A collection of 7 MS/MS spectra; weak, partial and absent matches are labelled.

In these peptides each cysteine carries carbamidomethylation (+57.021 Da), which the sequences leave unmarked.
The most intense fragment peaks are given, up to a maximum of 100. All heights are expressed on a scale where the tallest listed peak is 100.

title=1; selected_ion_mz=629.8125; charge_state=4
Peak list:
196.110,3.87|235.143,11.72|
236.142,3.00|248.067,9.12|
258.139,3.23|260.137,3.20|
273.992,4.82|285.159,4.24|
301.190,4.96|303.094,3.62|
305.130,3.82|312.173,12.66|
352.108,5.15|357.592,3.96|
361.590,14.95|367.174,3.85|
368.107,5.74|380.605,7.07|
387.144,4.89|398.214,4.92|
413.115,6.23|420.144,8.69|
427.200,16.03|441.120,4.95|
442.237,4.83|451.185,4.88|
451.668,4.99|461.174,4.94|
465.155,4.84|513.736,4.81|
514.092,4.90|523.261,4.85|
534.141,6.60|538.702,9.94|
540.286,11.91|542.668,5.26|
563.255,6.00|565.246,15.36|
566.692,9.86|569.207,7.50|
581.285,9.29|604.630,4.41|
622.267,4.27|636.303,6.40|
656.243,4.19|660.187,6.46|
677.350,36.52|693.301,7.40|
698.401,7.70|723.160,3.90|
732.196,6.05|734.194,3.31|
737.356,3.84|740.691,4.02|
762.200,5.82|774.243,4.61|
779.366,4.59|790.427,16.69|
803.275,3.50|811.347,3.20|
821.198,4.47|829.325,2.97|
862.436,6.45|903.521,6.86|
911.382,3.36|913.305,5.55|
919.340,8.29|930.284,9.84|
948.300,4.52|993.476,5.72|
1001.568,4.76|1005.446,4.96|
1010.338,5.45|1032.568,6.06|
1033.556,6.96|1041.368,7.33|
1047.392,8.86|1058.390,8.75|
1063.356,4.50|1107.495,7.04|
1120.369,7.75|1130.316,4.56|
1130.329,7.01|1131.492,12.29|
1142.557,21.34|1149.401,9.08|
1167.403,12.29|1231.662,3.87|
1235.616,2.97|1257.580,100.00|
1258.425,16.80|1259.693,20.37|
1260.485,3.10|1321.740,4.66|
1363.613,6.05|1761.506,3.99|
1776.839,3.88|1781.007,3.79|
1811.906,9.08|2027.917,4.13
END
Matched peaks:
312.173 → y2
427.200 → y3
540.286 → y4
677.350 → y5
790.427 → y6
903.521 → y7
1032.568 → y8
1231.662 → y11
523.261 → y4-17
235.143 → a2
Possible identities:
1) YVGTWVHGQQEGAAELIHLN(+0.98)HR | 90%
Modified residues: deamidation on N20; Order taken from the database: Y1-E11, G12-A14, H21-R22

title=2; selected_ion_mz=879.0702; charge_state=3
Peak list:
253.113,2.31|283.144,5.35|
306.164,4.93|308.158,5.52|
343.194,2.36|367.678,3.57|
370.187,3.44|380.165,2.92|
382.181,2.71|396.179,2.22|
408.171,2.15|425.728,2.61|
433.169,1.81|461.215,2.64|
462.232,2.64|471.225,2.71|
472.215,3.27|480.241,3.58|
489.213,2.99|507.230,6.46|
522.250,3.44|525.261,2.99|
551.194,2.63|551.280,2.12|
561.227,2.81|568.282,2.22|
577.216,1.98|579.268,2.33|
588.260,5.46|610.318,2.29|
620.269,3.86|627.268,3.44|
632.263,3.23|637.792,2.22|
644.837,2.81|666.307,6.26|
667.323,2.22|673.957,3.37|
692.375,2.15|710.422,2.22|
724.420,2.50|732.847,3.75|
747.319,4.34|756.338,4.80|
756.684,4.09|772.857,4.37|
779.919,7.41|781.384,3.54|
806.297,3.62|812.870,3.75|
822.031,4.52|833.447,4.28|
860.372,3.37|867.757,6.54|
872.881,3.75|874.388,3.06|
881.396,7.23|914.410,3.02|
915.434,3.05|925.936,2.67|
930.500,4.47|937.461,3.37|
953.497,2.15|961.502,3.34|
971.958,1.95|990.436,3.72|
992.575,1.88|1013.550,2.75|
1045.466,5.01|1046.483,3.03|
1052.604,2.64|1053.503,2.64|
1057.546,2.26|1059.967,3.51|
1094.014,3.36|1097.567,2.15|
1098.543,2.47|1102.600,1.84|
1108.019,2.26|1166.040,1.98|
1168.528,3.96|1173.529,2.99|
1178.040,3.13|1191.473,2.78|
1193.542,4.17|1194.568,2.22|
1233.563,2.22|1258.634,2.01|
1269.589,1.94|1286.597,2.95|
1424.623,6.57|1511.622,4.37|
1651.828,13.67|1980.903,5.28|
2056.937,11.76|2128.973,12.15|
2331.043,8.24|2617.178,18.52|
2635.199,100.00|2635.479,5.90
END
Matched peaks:
306.164 → y2
914.410 → y7
1045.466 → y8
1173.529 → y9
1424.623 → y11
1511.622 → y12
756.338 → y12(2+)
2128.973 → y18
1269.589 → y22(2+)
283.144 → b3
507.230 → b5
367.678 → b8(2+)
833.447 → b9
961.502 → b10
1108.019 → b20(2+)
747.319 → y12-18(2+)
1168.528 → y20-17(2+)
489.213 → b5-18
1194.568 → b12-17
666.307 → b13-17(2+)
2635.199 → prec
Possible identities:
1) PGQSHAGVVQYSHNQMQEHVDMR | 99%
Modified residues: none; Order taken from the database: G2-Q3, S4-H5, A6-V8, H13-N14, Q17-V20, M22-R23

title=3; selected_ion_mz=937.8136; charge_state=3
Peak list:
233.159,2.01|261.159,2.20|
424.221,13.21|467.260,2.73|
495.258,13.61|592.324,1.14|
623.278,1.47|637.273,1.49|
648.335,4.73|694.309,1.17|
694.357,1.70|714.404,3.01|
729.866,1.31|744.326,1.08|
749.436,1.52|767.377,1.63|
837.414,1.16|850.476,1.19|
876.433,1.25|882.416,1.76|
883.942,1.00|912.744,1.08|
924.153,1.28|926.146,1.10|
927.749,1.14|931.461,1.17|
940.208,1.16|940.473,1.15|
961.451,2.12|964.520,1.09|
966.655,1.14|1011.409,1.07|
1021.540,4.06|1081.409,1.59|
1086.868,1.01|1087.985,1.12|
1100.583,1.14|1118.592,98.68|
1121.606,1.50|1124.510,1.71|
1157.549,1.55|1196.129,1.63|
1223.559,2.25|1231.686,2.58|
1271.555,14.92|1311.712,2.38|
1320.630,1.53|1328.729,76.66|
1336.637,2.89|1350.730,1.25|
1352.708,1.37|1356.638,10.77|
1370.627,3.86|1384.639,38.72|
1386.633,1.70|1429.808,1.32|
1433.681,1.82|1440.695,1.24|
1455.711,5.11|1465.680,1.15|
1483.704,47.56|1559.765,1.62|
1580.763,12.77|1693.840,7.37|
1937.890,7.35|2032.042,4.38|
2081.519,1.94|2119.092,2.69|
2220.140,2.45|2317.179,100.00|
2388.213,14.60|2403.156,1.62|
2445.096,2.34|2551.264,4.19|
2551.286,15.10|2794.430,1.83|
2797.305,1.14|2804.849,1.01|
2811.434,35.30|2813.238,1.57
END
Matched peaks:
749.436 → y6
850.476 → y7
964.520 → y8
1021.540 → y9
1118.592 → y10
1231.686 → y11
1328.729 → y12
714.404 → y13(2+)
2032.042 → y19
2119.092 → y20
2220.140 → y21
2317.179 → y22
2388.213 → y23
2551.286 → y24
261.159 → b2
424.221 → b3
495.258 → b4
837.414 → b8
1271.555 → b12
1384.639 → b13
1483.704 → b14
1580.763 → b15
1693.840 → b16
1100.583 → y10-18
1311.712 → y12-17
876.433 → b9-18
1124.510 → b11-18
1465.680 → b14-18
1356.638 → a13
1455.711 → a14
2811.434 → prec
Possible identities:
1) LFYAPTSGGPEELVPIPGNTNYAILR plus a sodium ion in place of a proton (+21.982 Da), site not determined | 90%

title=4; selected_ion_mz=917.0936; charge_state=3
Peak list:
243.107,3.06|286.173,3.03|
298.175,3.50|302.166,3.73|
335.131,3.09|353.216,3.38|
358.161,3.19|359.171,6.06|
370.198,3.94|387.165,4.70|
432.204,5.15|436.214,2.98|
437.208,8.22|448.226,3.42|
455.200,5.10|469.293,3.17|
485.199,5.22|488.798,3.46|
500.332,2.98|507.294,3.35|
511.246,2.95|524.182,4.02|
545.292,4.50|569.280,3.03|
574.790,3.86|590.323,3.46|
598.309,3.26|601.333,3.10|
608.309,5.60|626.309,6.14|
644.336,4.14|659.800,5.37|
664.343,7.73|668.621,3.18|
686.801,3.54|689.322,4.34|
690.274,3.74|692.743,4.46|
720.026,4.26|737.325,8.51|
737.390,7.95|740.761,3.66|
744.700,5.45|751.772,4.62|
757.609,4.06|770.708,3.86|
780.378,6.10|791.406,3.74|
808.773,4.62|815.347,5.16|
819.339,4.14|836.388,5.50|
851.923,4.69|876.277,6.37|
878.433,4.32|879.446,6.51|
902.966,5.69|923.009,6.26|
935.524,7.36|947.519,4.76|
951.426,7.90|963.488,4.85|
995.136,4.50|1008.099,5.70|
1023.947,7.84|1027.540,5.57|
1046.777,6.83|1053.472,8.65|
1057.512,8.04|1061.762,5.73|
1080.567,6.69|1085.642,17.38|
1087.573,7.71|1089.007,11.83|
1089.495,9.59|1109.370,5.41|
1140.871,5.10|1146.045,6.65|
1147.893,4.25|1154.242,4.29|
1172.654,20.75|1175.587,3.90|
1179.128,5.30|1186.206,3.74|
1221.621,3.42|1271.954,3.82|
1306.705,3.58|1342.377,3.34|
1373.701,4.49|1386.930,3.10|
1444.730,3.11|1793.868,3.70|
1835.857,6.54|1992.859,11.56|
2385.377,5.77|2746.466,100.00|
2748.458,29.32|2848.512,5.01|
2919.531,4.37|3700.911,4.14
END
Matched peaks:
737.325 → y6
836.388 → y7
951.426 → y8
1992.859 → y17
1053.472 → y18(2+)
1089.007 → y19(2+)
644.336 → b7
626.309 → b7-18
Possible identities:
1) GAETTLALPMASDLELYDVTENSMR with a sodium ion in place of a proton (+21.982 Da); the site is not settled | 40%

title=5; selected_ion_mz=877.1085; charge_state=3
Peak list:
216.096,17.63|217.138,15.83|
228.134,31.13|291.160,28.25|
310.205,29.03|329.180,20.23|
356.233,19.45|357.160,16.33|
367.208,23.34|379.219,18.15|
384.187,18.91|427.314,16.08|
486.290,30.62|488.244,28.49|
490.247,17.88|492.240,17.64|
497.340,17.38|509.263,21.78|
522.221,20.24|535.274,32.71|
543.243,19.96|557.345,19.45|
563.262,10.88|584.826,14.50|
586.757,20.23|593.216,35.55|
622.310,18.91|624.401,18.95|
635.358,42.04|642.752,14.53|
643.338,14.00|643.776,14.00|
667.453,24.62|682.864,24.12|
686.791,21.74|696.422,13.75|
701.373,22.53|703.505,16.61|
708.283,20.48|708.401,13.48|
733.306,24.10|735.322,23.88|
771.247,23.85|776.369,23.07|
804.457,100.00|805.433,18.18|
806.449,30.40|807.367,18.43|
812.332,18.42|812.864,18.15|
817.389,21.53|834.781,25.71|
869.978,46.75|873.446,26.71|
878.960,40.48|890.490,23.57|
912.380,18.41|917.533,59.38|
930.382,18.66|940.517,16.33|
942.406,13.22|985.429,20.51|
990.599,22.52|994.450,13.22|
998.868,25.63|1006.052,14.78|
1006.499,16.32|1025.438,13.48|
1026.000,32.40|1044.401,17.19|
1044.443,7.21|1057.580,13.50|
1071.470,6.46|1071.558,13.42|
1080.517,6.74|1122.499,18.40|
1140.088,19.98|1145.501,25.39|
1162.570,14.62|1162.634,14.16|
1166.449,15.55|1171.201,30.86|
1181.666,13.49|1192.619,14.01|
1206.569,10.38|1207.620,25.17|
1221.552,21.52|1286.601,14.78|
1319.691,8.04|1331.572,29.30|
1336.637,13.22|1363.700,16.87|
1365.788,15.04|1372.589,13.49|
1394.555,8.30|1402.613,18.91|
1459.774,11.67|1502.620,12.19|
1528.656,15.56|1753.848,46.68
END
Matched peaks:
291.160 → y3
804.457 → y8
917.533 → y9
805.433 → y17(2+)
890.490 → y19(2+)
1207.620 → y24(2+)
216.096 → b2
329.180 → b3
492.240 → b4
735.322 → b6
1528.656 → b15
486.290 → y10-17(2+)
Possible identities:
1) TNLYQDDAVTGEAAGLALGLVMLGSK with a sodium ion in place of a proton (+21.982 Da); the site is not settled | 40%

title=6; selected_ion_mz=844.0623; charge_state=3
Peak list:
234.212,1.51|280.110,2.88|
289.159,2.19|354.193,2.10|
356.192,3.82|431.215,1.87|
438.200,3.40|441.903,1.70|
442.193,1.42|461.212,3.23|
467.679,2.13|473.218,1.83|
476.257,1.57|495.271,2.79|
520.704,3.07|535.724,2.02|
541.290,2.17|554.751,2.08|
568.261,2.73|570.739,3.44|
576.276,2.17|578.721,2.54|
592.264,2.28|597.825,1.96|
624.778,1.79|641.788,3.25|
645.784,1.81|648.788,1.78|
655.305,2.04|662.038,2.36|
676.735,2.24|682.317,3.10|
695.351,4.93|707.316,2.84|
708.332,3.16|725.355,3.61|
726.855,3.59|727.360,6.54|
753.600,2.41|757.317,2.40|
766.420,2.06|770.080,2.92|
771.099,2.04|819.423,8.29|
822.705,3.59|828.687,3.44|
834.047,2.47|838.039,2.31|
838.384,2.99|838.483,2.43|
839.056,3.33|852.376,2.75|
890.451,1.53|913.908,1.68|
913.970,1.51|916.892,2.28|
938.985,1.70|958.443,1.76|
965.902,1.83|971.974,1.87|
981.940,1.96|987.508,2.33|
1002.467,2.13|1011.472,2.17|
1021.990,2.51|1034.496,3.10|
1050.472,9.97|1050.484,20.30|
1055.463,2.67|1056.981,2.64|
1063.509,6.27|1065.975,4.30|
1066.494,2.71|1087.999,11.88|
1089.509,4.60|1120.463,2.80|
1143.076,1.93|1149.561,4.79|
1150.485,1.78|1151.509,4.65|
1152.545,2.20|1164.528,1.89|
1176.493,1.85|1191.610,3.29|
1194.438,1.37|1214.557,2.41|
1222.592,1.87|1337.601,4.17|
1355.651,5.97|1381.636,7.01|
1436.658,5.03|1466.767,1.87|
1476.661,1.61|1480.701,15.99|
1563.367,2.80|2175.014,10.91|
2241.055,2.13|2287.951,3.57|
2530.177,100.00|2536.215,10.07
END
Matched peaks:
289.159 → y3
461.212 → y5
1050.484 → y10
1149.561 → y11
2175.014 → y20
1087.999 → y20(2+)
356.192 → b3
1381.636 → b12
1480.701 → b13
838.384 → prec-17(3+)
2530.177 → prec
Possible identities:
1) NLQPDTPYTITVVPVYTEGDGGR, carrying a calcium ion in place of two protons (+37.947 Da) at an undetermined site | 35%

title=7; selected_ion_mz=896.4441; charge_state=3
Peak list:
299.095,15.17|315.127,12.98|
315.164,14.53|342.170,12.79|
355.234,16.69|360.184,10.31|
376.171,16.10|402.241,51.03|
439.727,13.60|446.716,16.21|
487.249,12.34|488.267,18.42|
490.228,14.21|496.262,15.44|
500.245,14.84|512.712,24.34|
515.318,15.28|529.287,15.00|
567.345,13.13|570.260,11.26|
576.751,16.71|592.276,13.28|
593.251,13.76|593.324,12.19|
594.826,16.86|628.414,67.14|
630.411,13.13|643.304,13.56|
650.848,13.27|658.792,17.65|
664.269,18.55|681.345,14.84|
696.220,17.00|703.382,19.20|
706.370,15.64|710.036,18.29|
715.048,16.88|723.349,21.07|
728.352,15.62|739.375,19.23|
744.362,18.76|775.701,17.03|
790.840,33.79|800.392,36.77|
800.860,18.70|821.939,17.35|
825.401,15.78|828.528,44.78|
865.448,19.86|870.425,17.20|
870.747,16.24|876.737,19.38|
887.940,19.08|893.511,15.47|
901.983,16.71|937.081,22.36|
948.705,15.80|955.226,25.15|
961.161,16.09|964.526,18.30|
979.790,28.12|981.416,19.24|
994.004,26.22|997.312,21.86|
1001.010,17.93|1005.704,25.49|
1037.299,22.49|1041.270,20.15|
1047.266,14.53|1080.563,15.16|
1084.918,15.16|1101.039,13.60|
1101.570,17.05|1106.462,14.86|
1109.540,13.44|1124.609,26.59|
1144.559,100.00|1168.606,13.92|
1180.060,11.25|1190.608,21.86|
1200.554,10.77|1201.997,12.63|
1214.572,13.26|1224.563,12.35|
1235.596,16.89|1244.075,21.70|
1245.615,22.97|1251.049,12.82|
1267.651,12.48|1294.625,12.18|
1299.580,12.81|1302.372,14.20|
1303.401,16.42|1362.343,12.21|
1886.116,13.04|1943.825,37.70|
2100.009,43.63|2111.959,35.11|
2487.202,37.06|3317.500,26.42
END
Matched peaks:
402.241 → y4
628.414 → y6
828.528 → y8
2100.009 → y19
1101.039 → y20(2+)
1144.559 → y21(2+)
2487.202 → y23
1294.625 → y24(2+)
487.249 → b5
865.448 → y16-18(2+)
1235.596 → y23-17(2+)
1943.825 → b18-17
315.164 → int NTV
Possible identities:
1) VTAQSTNSEETIEGEFNTVLLAVGR, carrying a sodium ion in place of a proton (+21.982 Da) at an undetermined site | 40%

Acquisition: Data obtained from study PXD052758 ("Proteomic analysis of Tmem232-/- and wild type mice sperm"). The origin of the sample is Mus musculus. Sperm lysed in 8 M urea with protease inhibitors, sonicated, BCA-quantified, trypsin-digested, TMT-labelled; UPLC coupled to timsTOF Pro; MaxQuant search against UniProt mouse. Proteins were cut into peptides with trypsin. The measurements were made on timsTOF Pro. These are deconvoluted peaks, so an ion of higher charge, the precursor included, can appear at its 1+ m/z.